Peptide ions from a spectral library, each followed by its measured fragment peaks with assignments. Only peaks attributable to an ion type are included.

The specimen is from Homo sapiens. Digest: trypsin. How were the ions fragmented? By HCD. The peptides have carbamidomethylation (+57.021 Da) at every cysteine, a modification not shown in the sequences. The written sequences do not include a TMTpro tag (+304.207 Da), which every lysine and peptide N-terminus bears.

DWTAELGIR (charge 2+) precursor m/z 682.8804
158.092 16 y1-17
159.091 8 Imm-W
175.119 67 y1
271.176 7 y2-17
305.216 23 cleaved tag
328.196 7 y3-17
420.243 30 b1
441.280 8 y4-17
458.308 47 y4
606.322 7 b2
658.387 7 y6
707.367 13 b3
759.432 10 y7
778.407 19 b4
907.451 28 b5
945.513 100 y8
1020.532 8 b6
1077.556 18 b7
P(correct): 99%